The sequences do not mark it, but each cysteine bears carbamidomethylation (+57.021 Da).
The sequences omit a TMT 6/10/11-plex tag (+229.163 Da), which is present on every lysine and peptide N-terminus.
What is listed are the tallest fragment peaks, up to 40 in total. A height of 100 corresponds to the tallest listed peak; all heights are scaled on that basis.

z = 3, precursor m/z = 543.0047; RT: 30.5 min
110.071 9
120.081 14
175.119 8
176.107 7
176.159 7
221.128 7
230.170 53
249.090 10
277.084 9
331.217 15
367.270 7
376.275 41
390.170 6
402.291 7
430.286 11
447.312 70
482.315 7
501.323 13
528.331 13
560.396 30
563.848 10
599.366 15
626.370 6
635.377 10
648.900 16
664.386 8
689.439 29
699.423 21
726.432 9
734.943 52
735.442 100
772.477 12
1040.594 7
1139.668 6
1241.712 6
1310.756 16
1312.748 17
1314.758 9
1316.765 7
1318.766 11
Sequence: TVAYTEKK (almost certain, 99%)
Mods: only the fixed ones | Molecular formula: C66[13C]12H130N13[15N]3O20 | Theoretical neutral mass: 1625.9961 Da | Error: -2.3 ppm | Intensity explained: 29% | Bond coverage: 6 of 7 | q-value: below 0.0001 | Taxon: Mus musculus | Order not shown by the fragments: T5-E6
Assigned peaks: 230.170 tag ion; 331.217 b1; 367.270 y2++; 376.275 y1; 402.291 a2; 430.286 b2; 482.315 y4++; 501.323 b3; 563.848 y5++; 599.366 y6++; 626.370 b7++; 648.900 y7++; 664.386 b4

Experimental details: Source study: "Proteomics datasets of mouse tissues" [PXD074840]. Derived from Mus musculus. The enzyme used for digestion was trypsin. Spectra were recorded on Orbitrap Exploris 240 using HCD fragmentation.